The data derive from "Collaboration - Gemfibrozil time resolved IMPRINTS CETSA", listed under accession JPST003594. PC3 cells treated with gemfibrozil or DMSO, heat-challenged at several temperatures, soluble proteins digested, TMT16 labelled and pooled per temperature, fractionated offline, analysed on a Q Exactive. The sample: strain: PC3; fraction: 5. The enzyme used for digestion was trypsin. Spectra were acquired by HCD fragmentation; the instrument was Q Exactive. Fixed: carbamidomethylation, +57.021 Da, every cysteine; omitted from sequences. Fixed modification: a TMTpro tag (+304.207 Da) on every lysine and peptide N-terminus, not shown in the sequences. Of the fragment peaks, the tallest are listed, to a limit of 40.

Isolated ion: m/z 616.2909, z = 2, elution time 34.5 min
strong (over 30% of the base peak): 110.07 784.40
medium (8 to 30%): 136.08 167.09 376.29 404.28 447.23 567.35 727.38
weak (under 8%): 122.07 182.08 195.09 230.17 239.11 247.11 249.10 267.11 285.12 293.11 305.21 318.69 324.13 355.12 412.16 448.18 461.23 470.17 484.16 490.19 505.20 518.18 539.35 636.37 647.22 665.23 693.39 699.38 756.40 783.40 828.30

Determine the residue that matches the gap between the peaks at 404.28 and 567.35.
The spacing of 163.07 matches tyrosine (Y), whose residue mass is 163.06.

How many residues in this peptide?
Its length is 7 residues.

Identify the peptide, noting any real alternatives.
#1 VYCGHEY [99%]

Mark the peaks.
110.07 is immonium H; 136.08 is immonium Y; 167.09 is internal-GH-CO; 182.08 is y1; 195.09 is internal-GH; 239.11 is internal-HE-CO; 249.10 is internal-HE-H2O; 267.11 is internal-HE; 293.11 is y2-H2O; 305.21 is intact tag; 324.13 is internal-GHE; 355.12 is internal-CGH; 376.29 is a1; 404.28 is b1; 448.18 is y3; 461.23 is b5^2; 484.16 is internal-CGHE; 505.20 is y4; 518.18 is internal-YCGH; 539.35 is a2; 567.35 is b2; 647.22 is y5-H2O; 665.23 is y5; 699.38 is a3; 727.38 is b3; 756.40 is a4; 784.40 is b4; 828.30 is y6